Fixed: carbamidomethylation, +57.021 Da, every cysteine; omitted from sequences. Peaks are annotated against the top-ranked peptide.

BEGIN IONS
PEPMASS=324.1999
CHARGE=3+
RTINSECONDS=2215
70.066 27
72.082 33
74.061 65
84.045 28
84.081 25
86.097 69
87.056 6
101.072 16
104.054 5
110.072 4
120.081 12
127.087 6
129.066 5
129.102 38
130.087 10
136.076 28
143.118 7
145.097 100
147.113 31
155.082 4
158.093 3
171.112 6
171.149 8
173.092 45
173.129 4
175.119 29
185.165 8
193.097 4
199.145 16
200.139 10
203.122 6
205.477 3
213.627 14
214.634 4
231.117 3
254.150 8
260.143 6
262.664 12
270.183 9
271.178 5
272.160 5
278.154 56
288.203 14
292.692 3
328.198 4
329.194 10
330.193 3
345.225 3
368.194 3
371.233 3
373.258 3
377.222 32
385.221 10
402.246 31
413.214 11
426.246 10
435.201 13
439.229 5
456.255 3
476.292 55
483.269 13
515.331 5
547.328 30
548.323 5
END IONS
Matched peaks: 84.045 = imm(Q-NH3); 84.081 = imm(K-NH3); 86.097 = imm(L/I); 87.056 = imm(N); 101.072 = imm(Q); 158.093 = y1-NH3; 175.119 = y1; 200.139 = b2; 271.178 = y2-NH3; 288.203 = y2; 328.198 = b3; 385.221 = y3-NH3; 402.246 = y3; 439.229 = b4-NH3; 456.255 = b4; 515.331 = y4
Proposed peptides:
- AKQQLNLR, 99%
Monoisotopic mass: 969.5720 Da; Precursor mass error: +6.1 ppm; Share of listed intensity explained: 25%; Backbone bonds with an ion: 6 of 7; Protein match: Formin-binding protein 1-like (FNBP1L, Q5T0N5); Taxon: Homo sapiens; Order taken from the database: A1-K2

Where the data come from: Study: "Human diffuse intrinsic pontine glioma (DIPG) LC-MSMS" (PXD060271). organism=Homo sapiens. The digest was prepared with trypsin. Fragmentation by HCD; spectra measured on Q Exactive HF.